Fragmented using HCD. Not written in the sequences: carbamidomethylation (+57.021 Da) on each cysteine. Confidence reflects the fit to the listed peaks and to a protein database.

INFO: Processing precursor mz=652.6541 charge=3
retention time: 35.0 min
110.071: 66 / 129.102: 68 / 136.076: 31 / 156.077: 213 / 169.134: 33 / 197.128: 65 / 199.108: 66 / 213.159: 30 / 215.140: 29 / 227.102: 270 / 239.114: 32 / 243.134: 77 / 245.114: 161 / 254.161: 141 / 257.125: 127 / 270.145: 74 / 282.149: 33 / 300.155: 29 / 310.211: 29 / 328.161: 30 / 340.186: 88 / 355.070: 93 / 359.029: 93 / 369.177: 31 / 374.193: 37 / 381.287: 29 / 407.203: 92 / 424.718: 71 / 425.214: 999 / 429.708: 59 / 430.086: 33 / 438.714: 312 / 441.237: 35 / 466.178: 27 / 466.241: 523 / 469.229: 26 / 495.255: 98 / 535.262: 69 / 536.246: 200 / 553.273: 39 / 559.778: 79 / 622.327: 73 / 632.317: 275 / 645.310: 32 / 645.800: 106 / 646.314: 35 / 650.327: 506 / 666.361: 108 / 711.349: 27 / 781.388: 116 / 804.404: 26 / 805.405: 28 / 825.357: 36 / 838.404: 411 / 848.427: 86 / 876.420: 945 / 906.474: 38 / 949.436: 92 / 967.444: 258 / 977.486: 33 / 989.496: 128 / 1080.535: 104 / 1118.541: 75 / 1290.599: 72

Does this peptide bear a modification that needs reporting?
None to report.

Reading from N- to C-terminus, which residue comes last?
Histidine (H).

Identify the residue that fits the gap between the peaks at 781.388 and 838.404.
Observed 57.016, residue mass 57.021, matched to glycine (G).

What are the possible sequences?
PRPDPSPEIEGDLQPATH
Confidence in the match: firm, 99%

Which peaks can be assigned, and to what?
156.077 y(1)+, 257.125 y(2)+, 328.161 y(3)+, 425.214 y(4)+, 553.273 y(5)+, 666.361 y(6)+, 781.388 y(7)+, 838.404 y(8)+, 967.444 y(9)+, 1080.535 y(10)+, 254.161 b(2)+, 466.241 b(4)+, 282.149 b(5)++, 650.327 b(6)+, 374.193 b(7)++, 876.420 b(8)+, 438.714 b(8)++, 989.496 b(9)+, 495.255 b(9)++, 1118.541 b(10)+, 559.778 b(10)++, 1290.599 b(12)+, 645.800 b(12)++, 239.114 y(2)-H2O+, 407.203 y(4)-H2O+, 535.262 y(5)-H2O+, 536.246 y(5)-NH3+, 949.436 y(9)-H2O+, 645.310 y(12)-NH3++, 632.317 b(6)-H2O+, 429.708 b(8)-H2O++, 622.327 a(6)+, 848.427 a(8)+, 199.108 int(PE-CO), 215.140 int(EI-CO), 227.102 int(PE), 243.134 int(EI), 270.145 int(PAT), 300.155 int(IEG), 340.186 int(PEI), 469.229 int(PEIE), 110.071 imm. H

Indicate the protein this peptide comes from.
NADH dehydrogenase [ubiquinone] 1 alpha subcomplex subunit 8 (NDUFA8, P51970), residues 146 to 163.